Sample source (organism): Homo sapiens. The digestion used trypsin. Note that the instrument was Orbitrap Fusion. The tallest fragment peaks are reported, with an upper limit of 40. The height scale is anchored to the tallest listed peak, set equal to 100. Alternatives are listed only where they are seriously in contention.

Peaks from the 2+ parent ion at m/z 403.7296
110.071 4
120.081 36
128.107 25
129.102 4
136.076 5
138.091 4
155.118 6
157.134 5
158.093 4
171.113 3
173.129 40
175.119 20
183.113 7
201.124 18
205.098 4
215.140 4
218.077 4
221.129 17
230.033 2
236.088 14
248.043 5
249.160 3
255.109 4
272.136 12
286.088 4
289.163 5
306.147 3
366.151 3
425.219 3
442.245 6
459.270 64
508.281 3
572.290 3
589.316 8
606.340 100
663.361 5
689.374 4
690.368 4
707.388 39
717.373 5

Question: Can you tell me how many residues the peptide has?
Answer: 7 residues in total.

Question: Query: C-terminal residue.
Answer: Arginine (R)

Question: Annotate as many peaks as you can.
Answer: 606.340 is y5 | 459.270 is y4 | 173.129 is a2 | 707.388 is y6 | 120.081 is imm F | 175.119 is y1 | 201.124 is b2 | 272.136 is y2-NH3 | 589.316 is y5-NH3 | 183.113 is b2-H2O | 442.245 is y4-NH3 | 289.163 is y2 | 689.374 is y6-H2O | 158.093 is y1-NH3 | 205.098 is FG internal | 306.147 is TFG internal | 171.113 is GL internal

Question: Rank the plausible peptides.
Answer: VTFGLNR (prob. 0.99)

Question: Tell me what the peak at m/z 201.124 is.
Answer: The identity of the m/z 201.124 peak is b2: the first 2 residues (VT), charge 1+.

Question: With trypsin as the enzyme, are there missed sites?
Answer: Missed sites: 0.

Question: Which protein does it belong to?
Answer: Ribosomal RNA processing protein 1 homolog B (RRP1B, Q14684), residues 684 to 690.